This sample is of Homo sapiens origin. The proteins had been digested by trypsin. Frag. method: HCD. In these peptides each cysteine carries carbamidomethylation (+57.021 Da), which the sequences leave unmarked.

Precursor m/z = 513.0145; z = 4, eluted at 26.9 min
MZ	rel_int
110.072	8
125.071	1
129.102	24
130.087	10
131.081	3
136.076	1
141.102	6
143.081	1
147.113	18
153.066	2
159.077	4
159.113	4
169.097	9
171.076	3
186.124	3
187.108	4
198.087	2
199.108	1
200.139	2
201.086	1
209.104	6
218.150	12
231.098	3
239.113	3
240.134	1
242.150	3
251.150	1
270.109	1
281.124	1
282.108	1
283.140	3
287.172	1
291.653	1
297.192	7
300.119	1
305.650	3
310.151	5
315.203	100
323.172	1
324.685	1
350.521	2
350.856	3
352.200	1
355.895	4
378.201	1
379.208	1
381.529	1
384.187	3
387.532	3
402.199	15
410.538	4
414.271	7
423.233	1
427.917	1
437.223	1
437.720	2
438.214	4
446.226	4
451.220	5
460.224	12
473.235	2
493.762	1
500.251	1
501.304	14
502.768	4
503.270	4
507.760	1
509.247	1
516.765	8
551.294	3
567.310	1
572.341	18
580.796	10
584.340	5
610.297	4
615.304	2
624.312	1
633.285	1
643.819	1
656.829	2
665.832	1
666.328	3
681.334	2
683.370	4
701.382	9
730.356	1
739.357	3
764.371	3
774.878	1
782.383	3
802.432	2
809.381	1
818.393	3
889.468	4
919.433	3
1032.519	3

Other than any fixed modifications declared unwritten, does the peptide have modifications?
None to report.

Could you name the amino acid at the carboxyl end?
Lysine, symbol K.

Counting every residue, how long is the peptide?
Length: 20 residues.

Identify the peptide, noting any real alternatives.
TGKDAHATHLQSTEASVPAK - near certain, 99%

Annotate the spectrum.
110.072 -> H immonium | 129.102 -> y1-H2O | 130.087 -> y1-NH3 | 131.081 -> a2 | 141.102 -> int(PA-CO) | 147.113 -> y1 | 159.077 -> b2 | 159.113 -> int(SV-CO) | 169.097 -> int(PA) | 186.124 -> int(GK) | 187.108 -> int(SV) | 200.139 -> y2-H2O | 201.086 -> int(EA) | 209.104 -> int(AH) | 218.150 -> y2 | 231.098 -> int(TE) | 239.113 -> int(TH) | 242.150 -> y5-H2O^2 | 251.150 -> int(HL) | 287.172 -> b3 | 297.192 -> y3-H2O | 305.650 -> b6^2 | 310.151 -> int(HAT) | 315.203 -> y3 | 352.200 -> int(THL) | 379.208 -> int(HLQ) | 384.187 -> b4-H2O | 387.532 -> b11^3 | 402.199 -> b4 | 414.271 -> y4 | 423.233 -> int(ATHL) | 451.220 -> b9-H2O^2 | 460.224 -> b9^2 | 473.235 -> b5 | 501.304 -> y5 | 507.760 -> b10-H2O^2 | 516.765 -> b10^2 | 572.341 -> y6 | 580.796 -> b11^2 | 610.297 -> b6 | 615.304 -> b12-H2O^2 | 624.312 -> b12^2 | 665.832 -> b13-H2O^2 | 666.328 -> b13-NH3^2 | 681.334 -> b7 | 683.370 -> y7-H2O | 701.382 -> y7 | 730.356 -> b14-H2O^2 | 739.357 -> b14^2 | 764.371 -> b8-H2O | 774.878 -> b15^2 | 782.383 -> b8 | 802.432 -> y8 | 809.381 -> b16-H2O^2 | 818.393 -> b16^2 | 889.468 -> y9 | 919.433 -> b9 | 1032.519 -> b10

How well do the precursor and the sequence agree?
Calculation gives m/z 513.0144, hence an error of +0.1 ppm.

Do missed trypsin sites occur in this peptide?
After K3; 1 in total.

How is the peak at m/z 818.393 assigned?
It is b16^2 at m/z 818.393: the first 16 residues (TGKDAHATHLQSTEAS), charge 2+.

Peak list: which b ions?
b2, b3, b4, b5, b6, b7, b8, b9, b10, b11, b12, b14, b15 and b16.